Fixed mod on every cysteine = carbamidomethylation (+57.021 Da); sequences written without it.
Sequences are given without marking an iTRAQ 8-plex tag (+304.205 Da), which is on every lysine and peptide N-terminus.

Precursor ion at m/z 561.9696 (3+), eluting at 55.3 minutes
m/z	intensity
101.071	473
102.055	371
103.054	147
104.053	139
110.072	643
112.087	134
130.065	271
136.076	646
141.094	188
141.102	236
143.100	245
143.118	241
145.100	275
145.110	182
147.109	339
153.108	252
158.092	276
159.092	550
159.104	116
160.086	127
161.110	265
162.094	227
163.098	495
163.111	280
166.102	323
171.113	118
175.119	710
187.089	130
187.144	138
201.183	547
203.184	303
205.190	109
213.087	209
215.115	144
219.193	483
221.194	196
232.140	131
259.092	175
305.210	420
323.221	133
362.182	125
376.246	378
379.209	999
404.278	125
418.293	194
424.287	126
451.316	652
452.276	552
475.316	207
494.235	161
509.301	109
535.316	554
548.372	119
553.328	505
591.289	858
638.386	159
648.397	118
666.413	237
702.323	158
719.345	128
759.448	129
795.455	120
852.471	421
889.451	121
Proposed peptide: FTIEGLQPDFGR
P(correct): 99%
Monoisotopic mass: 1682.8935 Da; Share of listed intensity explained: 42%; Bonds covered: 11 of 11; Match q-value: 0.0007; Source protein: Vacuolar protein sorting-associated protein 51 homolog (PCOR1329_LOCUS51870, A0ABN9UUP7); Position in protein: 104-115
Explained peaks:
175.119 y1
232.140 y2
379.209 y3
494.235 y4
591.289 y5
719.345 y6
889.451 y8
452.276 b1
553.328 b2
666.413 b3
795.455 b4
852.471 b5
158.092 y1-NH3
215.115 y2-NH3
362.182 y3-NH3
702.323 y6-NH3
535.316 b2-H2O
648.397 b3-H2O
424.287 a1
101.071 Q immonium
102.055 E immonium
112.087 R-NH3 immonium
305.210 whole tag

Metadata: Taxon: Prorocentrum donghaiense. Sample conditions: material: cells; medium: K medium in filtered seawater (30 psu); itraq mix: 19, 22, 25 and 28 °C, two biological replicates each. Protease for the digest: trypsin. The instrument in this experiment was Q Exactive; ions were fragmented by HCD.